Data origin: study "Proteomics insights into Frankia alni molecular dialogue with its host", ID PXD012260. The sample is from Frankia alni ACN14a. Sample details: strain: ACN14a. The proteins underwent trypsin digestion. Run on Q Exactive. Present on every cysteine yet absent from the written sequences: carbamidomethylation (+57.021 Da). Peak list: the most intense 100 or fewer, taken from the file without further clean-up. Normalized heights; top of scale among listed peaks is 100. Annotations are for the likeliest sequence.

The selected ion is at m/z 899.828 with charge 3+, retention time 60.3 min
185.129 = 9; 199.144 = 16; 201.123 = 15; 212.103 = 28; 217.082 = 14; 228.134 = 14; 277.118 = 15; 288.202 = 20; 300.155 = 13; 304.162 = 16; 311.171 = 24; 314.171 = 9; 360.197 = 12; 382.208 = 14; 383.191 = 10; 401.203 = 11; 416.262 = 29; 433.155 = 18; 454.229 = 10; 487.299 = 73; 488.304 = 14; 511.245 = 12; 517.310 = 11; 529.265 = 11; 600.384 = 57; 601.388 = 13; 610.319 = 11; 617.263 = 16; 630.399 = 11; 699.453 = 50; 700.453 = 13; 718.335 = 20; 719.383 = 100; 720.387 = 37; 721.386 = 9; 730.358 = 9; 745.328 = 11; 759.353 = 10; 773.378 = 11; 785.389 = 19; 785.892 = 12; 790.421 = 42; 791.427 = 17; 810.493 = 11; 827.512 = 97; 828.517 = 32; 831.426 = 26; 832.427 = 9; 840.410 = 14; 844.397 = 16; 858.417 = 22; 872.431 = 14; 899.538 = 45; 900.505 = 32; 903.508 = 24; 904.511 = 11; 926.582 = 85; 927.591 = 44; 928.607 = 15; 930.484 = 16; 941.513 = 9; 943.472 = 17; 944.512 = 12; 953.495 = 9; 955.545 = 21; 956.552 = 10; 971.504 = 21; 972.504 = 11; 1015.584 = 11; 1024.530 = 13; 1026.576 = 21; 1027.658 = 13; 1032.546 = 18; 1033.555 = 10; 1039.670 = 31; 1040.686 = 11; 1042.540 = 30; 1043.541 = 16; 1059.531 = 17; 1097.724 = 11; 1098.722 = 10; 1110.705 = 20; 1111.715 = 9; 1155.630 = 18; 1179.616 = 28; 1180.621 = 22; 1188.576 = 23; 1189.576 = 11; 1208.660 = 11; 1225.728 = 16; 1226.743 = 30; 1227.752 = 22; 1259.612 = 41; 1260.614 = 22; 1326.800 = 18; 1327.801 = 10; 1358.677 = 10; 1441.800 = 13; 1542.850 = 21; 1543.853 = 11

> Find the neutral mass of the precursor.
By the relation M = (m/z − 1.00728) × 3, M is 2696.462 Da.

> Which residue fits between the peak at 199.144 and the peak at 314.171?
The spacing comes out at 115.027. That corresponds to aspartate (D), residue mass 115.027.

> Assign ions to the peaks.
288.202	y2
416.262	y3
487.299	y4
600.384	y5
699.453	y6
827.512	y7
926.582	y8
1039.670	y9
1110.705	y10
1225.728	y11
1441.800	y13
1542.850	y14
199.144	b2
314.171	b3
401.203	b4
529.265	b6
745.328	b8
858.417	b9
971.504	b10
1042.540	b11
1155.630	b12
810.493	y7-NH3
383.191	b4-H2O
511.245	b6-H2O
840.410	b9-H2O
953.495	b10-H2O
1024.530	b11-H2O
185.129	internal LA
217.082	internal DT
228.134	internal VQ
300.155	internal DAL
433.155	internal TDTD
488.304	y4 isotope
601.388	y5 isotope
700.453	y6 isotope
828.517	y7 isotope
927.591	y8 isotope
972.504	b10 isotope
1043.541	b11 isotope
1111.715	y10 isotope
1543.853	y14 isotope

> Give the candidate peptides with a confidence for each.
VVDSGADTLLAITDTDALVQVLAQLR
Match probability: 0.99